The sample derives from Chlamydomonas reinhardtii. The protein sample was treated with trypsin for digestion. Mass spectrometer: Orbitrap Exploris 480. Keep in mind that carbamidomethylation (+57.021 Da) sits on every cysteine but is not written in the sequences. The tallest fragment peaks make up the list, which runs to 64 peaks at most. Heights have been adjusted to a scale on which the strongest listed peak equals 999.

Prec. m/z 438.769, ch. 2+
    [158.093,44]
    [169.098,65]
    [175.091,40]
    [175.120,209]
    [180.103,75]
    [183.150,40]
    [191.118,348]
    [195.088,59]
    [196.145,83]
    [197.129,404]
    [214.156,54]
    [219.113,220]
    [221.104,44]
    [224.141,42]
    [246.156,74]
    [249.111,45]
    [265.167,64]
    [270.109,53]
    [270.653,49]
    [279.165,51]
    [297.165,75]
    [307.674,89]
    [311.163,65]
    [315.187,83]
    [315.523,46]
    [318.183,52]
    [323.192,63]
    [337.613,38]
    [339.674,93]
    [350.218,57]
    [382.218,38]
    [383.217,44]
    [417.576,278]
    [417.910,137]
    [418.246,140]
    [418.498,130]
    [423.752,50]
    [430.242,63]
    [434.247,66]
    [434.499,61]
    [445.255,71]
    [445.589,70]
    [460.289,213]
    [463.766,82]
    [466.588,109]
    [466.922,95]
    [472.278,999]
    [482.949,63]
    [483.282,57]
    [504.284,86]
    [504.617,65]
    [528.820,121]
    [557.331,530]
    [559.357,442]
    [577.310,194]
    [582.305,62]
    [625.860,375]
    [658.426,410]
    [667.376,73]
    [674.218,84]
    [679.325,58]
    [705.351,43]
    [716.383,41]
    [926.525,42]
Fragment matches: 175.120 = y1+; 246.156 = y2+; 460.289 = y4+; 559.357 = y5+; 658.426 = y6+; 219.113 = b2+; 318.183 = b3+; 158.093 = y1-NH3+; 191.118 = a2+
Peptide call: AFVVTLAR (firm)
Modified residues: none; Chemical formula: C41H69N11O10; Share of listed intensity explained: 25%; Bond coverage: 5 of 7; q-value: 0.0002; Protein's organism: Chlamydomonas reinhardtii; Residues whose order the peaks leave open: A1-F2, T5-L6